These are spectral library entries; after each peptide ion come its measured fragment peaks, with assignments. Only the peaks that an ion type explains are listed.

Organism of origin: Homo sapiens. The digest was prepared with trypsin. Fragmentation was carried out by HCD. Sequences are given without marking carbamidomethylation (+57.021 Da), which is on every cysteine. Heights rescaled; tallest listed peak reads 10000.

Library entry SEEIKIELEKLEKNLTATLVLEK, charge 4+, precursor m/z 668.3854
[
* [1101.644,1245] "y10"
* [1071.553,1414] "b9"
* [1042.618,1650] "y18²⁺"
* [987.612,1715] "y9"
* [986.071,1170] "y17²⁺"
* [942.517,1139] "b8"
* [874.524,8306] "y8"
* [842.469,1026] "b14²⁺"
* [833.459,1162] "b14-H2O²⁺"
* [829.433,2000] "b7"
* [818.817,2550] "y21³⁺"
* [800.485,1383] "y14²⁺"
* [785.437,1862] "b13²⁺"
* [775.806,1655] "y20³⁺"
* [773.476,10000] "y7"
* [738.109,2171] "y19³⁺"
* [736.439,1676] "y13²⁺"
* [721.393,1166] "b12²⁺"
* [702.439,6524] "y6"
* [700.387,1203] "b6"
* [664.381,5824] "precursor-NH3⁴⁺ 13C"
* [664.133,6828] "precursor-NH3⁴⁺"
* [663.883,4321] "precursor-H2O⁴⁺"
* [633.352,976] "b16³⁺"
* [615.374,1144] "y11²⁺"
* [601.393,3154] "y5"
* [488.307,4003] "y4"
* [484.313,1269] "int(EIKI)"
* [459.207,1463] "b4"
* [389.239,3934] "y3"
* [371.232,972] "y3-H2O"
* [346.124,5862] "b3"
* [276.155,2238] "y2"
* [258.145,2319] "y2-H2O"
* [243.133,1296] "int(EI)"
* [217.082,9026] "b2"
* [215.139,2440] "int(LT)"
* [189.087,7806] "a2"
* [147.113,2754] "y1"
* [130.086,1373] "y1-NH3"
* [129.102,7831] "y1-H2O"
]
Assignment confidence: 99%